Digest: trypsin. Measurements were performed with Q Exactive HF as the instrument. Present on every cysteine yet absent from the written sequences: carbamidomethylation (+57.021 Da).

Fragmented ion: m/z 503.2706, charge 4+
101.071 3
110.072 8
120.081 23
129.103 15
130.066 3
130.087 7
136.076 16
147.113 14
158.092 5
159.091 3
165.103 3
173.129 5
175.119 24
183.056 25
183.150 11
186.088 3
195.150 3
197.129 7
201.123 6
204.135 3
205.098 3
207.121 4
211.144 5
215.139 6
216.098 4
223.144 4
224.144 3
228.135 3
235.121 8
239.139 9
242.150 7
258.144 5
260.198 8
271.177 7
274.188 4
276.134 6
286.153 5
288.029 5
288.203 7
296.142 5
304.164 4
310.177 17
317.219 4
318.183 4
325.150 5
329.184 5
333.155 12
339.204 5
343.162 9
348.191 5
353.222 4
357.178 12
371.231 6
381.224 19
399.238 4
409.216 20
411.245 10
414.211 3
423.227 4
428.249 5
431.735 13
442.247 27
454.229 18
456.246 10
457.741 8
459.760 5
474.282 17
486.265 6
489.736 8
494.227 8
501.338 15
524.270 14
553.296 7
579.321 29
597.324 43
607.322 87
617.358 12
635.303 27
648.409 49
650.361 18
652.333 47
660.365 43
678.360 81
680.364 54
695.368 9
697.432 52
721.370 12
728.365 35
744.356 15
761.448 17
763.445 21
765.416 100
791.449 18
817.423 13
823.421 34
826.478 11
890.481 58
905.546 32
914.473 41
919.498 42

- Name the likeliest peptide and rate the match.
  (-17.03)-QLRPEALQLPHM(+15.99)WHVR
Probability correct: 99%
Next best: nothing close

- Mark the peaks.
  175.119 y1
274.188 y2
411.245 y3
597.324 y4
744.356 y5
489.736 y7^2+
381.224 b3
607.322 b5
304.164 b5^2+
678.360 b6
791.449 b7
919.498 b8
158.092 y1-NH3
680.364 y5-CH4SO
817.423 y6-CH4SO
914.473 y7-CH4SO
457.741 y7-CH4SO^2+
197.129 a2
579.321 a5
650.361 a6
763.445 a7
339.204 internal-QLP
101.071 immonium Q
110.072 immonium H
159.091 immonium W

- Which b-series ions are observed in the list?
  b3, b5, b6, b7 and b8.